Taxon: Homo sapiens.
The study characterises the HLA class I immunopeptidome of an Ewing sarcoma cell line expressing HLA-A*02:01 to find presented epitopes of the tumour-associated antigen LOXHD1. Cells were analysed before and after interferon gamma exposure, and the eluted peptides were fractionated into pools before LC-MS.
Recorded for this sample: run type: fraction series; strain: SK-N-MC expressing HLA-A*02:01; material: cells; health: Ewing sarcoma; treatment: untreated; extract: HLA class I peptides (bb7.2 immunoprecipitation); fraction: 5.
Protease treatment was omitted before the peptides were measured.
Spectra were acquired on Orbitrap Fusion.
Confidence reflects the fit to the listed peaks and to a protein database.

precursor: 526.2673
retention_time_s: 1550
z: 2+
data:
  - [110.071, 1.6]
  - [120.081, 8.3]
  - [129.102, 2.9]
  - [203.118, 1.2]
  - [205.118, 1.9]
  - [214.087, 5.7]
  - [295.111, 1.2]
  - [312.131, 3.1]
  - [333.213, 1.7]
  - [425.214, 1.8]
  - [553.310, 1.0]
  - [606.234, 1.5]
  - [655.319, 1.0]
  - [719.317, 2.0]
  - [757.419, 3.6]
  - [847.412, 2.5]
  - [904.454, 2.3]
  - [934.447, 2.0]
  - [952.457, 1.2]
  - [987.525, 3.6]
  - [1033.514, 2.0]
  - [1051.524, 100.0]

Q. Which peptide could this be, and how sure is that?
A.
* FM[Oxidation]SSHIKSV | firm, 99%

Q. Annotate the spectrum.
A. imm H at 110.071, imm F at 120.081, y(2) at 205.118, b(2) at 295.111, y(3) at 333.213, b(5) at 606.234, b(6)-CH4SO at 655.319, b(6) at 719.317, y(7) at 757.419, b(7) at 847.412, y(8) at 904.454, b(8) at 934.447, parent at 1051.524

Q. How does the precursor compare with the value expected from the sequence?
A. The deviation from the calculated m/z of 526.2657 is +3.1 ppm.

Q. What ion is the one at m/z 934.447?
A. m/z 934.447 = b(8); the first 8 residues (FMSSHIKS), charge 1+.

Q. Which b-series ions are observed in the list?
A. b2, b5, b6, b7 and b8.

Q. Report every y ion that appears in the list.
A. y2, y3, y7 and y8.